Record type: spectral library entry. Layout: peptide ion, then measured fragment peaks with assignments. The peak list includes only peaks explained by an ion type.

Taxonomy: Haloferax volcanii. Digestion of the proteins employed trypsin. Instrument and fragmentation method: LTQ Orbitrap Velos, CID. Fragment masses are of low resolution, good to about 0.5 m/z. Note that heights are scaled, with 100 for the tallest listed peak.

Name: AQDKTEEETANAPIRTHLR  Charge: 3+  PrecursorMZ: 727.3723
m=869.80;h=100 = y(15)²⁺,
m=991.33;h=60 = y(17)²⁺,
m=819.06;h=54 = y(14)²⁺,
m=754.78;h=40 = y(13)²⁺,
m=625.66;h=31 = y(11)²⁺,
m=933.94;h=17 = y(16)²⁺,
m=1003.75;h=15 = b(18)²⁺,
m=777.51;h=11 = y(6)-H2O,
m=689.99;h=10 = y(12)²⁺,
m=802.54;h=8 = b(7),
m=315.21;h=4 = b(3)
Estimated probability: 0.99

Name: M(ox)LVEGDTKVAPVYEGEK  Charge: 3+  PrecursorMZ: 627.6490
m=811.26;h=100 = y(15)²⁺,
m=761.69;h=85 = y(14)²⁺,
m=821.51;h=70 = y(7),
m=822.58;h=26 = y(7)+i,
m=892.53;h=19 = y(8),
m=697.15;h=18 = y(13)²⁺,
m=867.74;h=12 = y(16)²⁺,
m=411.33;h=12 = y(7)²⁺,
m=360.29;h=11 = b(3),
m=991.66;h=11 = y(9),
m=661.44;h=9 = b(6),
m=893.63;h=8 = y(8)+i,
m=992.71;h=8 = y(9)+i,
m=261.16;h=6 = b(2),
m=1060.78;h=6 = b(10),
m=233.24;h=5 = a(2),
m=489.41;h=5 = b(4),
m=560.50;h=4 = y(10)²⁺,
m=890.65;h=4 = b(8),
m=724.44;h=4 = y(6),
m=1061.78;h=4 = b(10)+i
Estimated probability: 0.99

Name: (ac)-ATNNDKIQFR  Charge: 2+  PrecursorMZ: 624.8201
m=568.60;h=100 = y(9)²⁺,
m=450.32;h=78 = y(3),
m=563.42;h=73 = y(4),
m=691.60;h=46 = y(5),
m=806.67;h=40 = y(6),
m=322.25;h=25 = y(2),
m=518.07;h=22 = y(8)²⁺,
m=564.46;h=22 = y(4)+i,
m=920.58;h=22 = y(7),
m=799.54;h=20 = b(7),
m=807.69;h=20 = y(6)+i,
m=692.58;h=20 = y(5)+i,
m=451.43;h=17 = y(3)+i,
m=460.98;h=17 = y(7)²⁺,
m=921.70;h=15 = y(7)+i,
m=781.41;h=15 = b(7)-H2O,
m=432.38;h=10 = y(3)-H2O,
m=541.29;h=10 = b(5)-NH3,
m=782.59;h=9 = b(7)-H2O+i,
m=927.67;h=7 = b(8),
m=546.47;h=7 = y(4)-NH3,
m=1034.75;h=7 = y(8),
m=800.57;h=7 = b(7)+i
Estimated probability: 0.99